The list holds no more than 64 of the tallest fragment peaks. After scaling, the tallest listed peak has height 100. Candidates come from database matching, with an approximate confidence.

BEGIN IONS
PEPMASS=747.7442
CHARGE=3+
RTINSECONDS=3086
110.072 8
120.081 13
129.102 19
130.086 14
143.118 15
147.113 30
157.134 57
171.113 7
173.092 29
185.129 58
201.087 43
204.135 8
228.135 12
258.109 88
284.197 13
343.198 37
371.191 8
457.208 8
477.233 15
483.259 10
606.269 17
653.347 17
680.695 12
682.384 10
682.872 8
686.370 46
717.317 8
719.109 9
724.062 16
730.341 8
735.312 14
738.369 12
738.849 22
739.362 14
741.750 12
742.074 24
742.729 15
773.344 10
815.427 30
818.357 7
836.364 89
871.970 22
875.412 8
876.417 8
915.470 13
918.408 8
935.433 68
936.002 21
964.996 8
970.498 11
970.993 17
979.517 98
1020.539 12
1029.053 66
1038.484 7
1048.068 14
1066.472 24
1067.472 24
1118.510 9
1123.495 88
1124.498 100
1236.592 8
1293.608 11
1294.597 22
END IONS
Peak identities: immonium H = 110.07 | y_1-H2O = 129.10 | y_1-NH3 = 130.09 | y_1 = 147.11 | a_2 = 157.13 | y_3-H2O^2 = 173.09 | b_2 = 185.13 | int. LGG = 228.14 | b_3 = 284.20 | y_5 = 477.23 | y_17^3 = 653.35 | y_12^2 = 682.38 | y_18^3 = 686.37 | y_19^3 = 724.06 | prec-H2O^3 = 741.75 | prec-NH3^3 = 742.07 | y_14^2 = 815.43 | y_15^2 = 871.97 | y_16^2 = 936.00 | y_17-NH3^2 = 970.99 | y_17^2 = 979.52 | y_18-NH3^2 = 1020.54 | y_18^2 = 1029.05 | b_19^2 = 1048.07
Candidates:
1. ALVSQLHERAQYVRLGGSEK: fairly confident
Mods: none | Bonds covered: 9 of 19 | Taxon: Mus musculus | Observed mass: 2240.211 Da | Residues whose order the peaks leave open: H7-E8, R9-L15, G16-E19
Probable co-eluting peptide: AEGLGMVTEEGSGEK, 2+, precursor 747.34. Ions: b_2 = 201.09 | b_3 = 258.11 | b_4 = 371.19 | y_7 = 735.31 | y_8 = 836.36 | y_9 = 935.43 | y_10 = 1066.47 | y_11 = 1123.50 | y_13 = 1293.61

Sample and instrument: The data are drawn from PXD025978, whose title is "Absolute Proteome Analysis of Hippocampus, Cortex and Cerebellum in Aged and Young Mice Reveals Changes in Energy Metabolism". The biological source of the sample is Mus musculus. The sample: strain: C57BL/10J; extract: SDS lysate, MED FASP LysC and trypsin digest. Proteins were subjected to digestion with trypsin. Note that the data were acquired on Q Exactive HF with HCD fragmentation.